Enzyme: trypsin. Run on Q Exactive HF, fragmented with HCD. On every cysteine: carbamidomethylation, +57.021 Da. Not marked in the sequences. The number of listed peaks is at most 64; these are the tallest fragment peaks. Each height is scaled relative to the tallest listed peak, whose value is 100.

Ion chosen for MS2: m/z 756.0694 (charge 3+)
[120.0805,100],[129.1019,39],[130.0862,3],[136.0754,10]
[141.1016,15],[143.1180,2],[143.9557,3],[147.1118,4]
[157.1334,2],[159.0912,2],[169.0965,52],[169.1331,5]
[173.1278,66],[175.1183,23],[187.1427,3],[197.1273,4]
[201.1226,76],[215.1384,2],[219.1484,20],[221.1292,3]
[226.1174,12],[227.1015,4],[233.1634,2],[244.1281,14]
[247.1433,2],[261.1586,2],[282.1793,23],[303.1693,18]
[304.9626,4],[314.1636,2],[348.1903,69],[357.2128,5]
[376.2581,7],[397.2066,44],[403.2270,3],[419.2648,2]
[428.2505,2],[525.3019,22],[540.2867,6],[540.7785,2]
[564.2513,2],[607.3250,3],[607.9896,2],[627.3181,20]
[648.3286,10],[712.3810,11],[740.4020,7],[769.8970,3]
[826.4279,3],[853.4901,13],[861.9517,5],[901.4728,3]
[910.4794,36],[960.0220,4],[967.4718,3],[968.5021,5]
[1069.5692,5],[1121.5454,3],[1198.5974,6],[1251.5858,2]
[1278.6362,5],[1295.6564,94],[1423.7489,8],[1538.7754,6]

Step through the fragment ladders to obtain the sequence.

The neutral mass calculated from the precursor m/z 756.0694 and charge 3+ is 2265.186 Da.

y ions read from the C-terminal end; the starting point is water plus a proton (19.018):
y1 175.1183: +156.1005 = R
y3 403.2270: +228.1087 = a gap, perhaps D + L/I, or E + V, or M + P
y4 540.2867: +137.0597 = H
y5 627.3181: +87.0314 = S
y6 740.4020: +113.0839 = L/I
y7 853.4901: +113.0881 = L/I
y8 968.5021: +115.0120 = D
y9 1069.5692: +101.0671 = T
y10 1198.5974: +129.0282 = E
y11 1295.6564: +97.0590 = P
y12 1423.7489: +128.0925 = K
y13 1538.7754: +115.0265 = D
Going from the last y ion to the whole peptide (MH+): 727.42 = a gap (residues unknown)

The b series is read from the N-terminus and starts from a proton (1.007):
b2 201.1226: +200.1153 = a gap, perhaps L/I + S, or T + V
b3 348.1903: +147.0677 = F

Between the cleavages of b 348.1903 and y 1538.7754, by the precursor mass: 380.24 = a gap (residues unknown)

Together the steps give <gap 200.1153>F<gap 380.24>DKPETDLLSH<gap 228.1087>R, with each open stretch written as its mass. I and L are not distinguished.

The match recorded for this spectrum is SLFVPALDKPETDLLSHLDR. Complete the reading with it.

200.1153 Da is SL, whose residues add up to 200.116.
380.24 Da is VPAL, whose residues add up to 380.242.
228.1087 Da is LD, whose residues add up to 228.111.
Peptide mass: 2265.200 Da (calculated).

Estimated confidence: almost certain, 99%
Peak assignments: 120.0805 imm(F), 1295.6564 y(11), 201.1226 b(2), 348.1903 b(3), 173.1278 a(2), 169.0965 int(PA), 397.2066 int(PALD), 910.4794 y(16)(2+), 175.1183 y(1), 282.1793 int(PAL), 525.3019 int(PALDK), 627.3181 y(5), 219.1484 int(FV-CO), 141.1016 int(PA-CO), 244.1281 int(DK), 853.4901 y(7), 712.3810 y(12)(2+), 648.3286 y(11)(2+), 1423.7489 y(12), 740.4020 y(6), 1538.7754 y(13), 1198.5974 y(10), 540.2867 y(4), 1278.6362 y(11)-NH3, 968.5021 y(8), 1069.5692 y(9), 861.9517 y(15)(2+), 357.2128 int(LDK), 169.1331 int(VP-CO), 960.0220 y(17)(2+), 197.1273 int(VP), 227.1015 int(PE), 769.8970 y(13)(2+), 826.4279 y(14)(2+), 901.4728 y(16)-H2O(2+), 403.2270 y(3), 261.1586 int(LF), 233.1634 int(LF-CO), 428.2505 int(ALDK), 247.1433 int(FV), 314.1636 y(5)(2+)